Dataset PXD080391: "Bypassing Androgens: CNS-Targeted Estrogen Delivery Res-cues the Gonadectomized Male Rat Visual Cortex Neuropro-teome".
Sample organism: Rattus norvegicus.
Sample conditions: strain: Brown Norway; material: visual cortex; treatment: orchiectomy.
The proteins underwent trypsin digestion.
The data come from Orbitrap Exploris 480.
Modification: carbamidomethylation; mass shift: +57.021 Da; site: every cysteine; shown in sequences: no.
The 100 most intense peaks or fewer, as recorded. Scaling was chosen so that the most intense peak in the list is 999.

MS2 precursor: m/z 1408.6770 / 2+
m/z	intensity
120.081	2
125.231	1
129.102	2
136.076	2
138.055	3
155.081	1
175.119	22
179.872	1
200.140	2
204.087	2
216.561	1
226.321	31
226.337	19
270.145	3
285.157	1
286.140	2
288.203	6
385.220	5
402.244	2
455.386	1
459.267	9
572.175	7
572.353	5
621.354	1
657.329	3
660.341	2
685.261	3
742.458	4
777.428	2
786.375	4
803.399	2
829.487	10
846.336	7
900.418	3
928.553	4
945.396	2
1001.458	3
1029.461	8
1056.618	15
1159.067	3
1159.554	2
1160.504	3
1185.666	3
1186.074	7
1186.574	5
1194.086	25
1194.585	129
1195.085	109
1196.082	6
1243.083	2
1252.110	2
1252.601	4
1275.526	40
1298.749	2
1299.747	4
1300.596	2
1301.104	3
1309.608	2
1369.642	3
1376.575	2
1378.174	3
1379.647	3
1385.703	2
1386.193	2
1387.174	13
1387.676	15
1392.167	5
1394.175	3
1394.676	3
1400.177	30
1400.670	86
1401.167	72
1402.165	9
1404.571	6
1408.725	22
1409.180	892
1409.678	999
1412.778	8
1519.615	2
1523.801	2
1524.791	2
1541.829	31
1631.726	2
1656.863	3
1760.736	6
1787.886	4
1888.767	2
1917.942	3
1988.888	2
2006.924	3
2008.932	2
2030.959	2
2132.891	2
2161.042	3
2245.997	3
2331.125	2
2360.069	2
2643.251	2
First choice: VTNDARENEMDENLEQVSGIIGNLR
Est. probability: 99%
PTMs: none | Matched intensity: 15% | Bonds covered: 19 of 24 | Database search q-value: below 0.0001 | Taxon: Rattus norvegicus | Precursor neutral mass: 2815.339 Da
Ion assignments:
mz,ion
1400.670,prec-NH3++ 13C
1401.167,prec-NH3++ 13C2
1275.526,b11+
1541.829,y14+
1400.177,prec-NH3++
1194.086,y21++
175.119,y1+
1056.618,y10+
829.487,y8+
459.267,y4+
1029.461,b9+
1412.778,y13+
1760.736,b15+
1404.571,b12+
288.203,y2+
572.353,y5+
385.220,y3-NH3+
786.375,b7+
742.458,y7+
1787.886,y16+
928.553,y9+
900.418,b8+
657.329,b6+
1160.504,b10+
1656.863,y15+
1185.666,y11+
1001.458,a9+
1524.791,y14-NH3+
1376.575,a12+
402.244,y3+
2030.959,y18+
1523.801,y14-H2O+
1243.083,y22-NH3++
1298.749,y12+
285.157,IGN internal